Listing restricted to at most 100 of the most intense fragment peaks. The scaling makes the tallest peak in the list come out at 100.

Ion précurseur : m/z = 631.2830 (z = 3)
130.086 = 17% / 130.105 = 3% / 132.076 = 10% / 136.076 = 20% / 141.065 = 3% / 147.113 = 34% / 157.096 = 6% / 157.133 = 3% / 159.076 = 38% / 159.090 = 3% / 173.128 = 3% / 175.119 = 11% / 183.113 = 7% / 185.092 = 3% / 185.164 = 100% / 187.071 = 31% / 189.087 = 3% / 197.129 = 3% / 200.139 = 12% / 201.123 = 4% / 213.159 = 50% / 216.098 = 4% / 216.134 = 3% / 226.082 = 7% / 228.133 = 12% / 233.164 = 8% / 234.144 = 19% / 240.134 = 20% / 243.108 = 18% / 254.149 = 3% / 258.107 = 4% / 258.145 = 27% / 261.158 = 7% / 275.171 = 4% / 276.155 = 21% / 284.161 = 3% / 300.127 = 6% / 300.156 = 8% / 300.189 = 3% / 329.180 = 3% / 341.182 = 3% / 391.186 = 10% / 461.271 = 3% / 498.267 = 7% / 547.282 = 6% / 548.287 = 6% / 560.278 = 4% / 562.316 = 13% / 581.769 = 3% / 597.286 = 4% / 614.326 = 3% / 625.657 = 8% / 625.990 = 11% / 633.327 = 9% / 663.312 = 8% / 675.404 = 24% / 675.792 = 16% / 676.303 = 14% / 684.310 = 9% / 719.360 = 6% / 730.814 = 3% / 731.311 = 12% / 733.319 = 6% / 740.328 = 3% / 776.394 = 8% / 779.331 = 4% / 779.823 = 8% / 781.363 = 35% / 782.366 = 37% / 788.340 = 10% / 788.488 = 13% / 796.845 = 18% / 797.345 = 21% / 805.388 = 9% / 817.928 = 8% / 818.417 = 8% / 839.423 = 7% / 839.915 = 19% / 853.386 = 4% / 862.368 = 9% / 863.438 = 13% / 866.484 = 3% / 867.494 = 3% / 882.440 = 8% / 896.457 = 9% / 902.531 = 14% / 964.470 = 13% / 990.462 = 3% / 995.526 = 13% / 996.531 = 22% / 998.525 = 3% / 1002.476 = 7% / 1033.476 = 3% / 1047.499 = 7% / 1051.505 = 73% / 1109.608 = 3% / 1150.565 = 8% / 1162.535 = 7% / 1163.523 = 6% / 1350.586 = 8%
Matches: {"DAINQGMDEELERDEK": "99%"}
Modified residues: none
Molecular formula: C75H122N22O33S
Calculated monoisotopic mass: 1890.8265 Da
Precursor mass error: +0.3 ppm
Explained intensity: 26%
Cleavages seen: 9 of 15
Organism: Homo sapiens
Order not shown by the fragments: D1-A2, N4-Q5, G6-M7, E9-E12
Fragment annotation:
y1-NH3	130.086
y1	147.113
a2	159.076
b2	187.071
y2-H2O	258.145
y2	276.155
int. NQG	300.127
b3	300.156
y3	391.186
y4	547.282
y9++	581.769
y11++	675.792
y12-H2O++	730.814
y12-NH3++	731.311
y13-NH3++	788.340
y13++	796.845
y13++ isotope	797.345
y14++	853.386
y8	1047.499
y9	1162.535
y11	1350.586

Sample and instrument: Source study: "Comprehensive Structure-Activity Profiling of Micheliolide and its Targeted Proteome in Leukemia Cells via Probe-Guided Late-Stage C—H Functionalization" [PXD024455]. Species of origin: Homo sapiens. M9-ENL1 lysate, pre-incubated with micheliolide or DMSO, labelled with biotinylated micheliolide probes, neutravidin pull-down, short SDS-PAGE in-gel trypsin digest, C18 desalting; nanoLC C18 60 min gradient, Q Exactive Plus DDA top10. Experimental condition: strain: M9-ENL1; material: cell lysate; extract: neutravidin pull-down with biotinylated micheliolide probe. The digestion used trypsin. Tandem mass spectra were obtained on Q Exactive Plus by means of HCD fragmentation.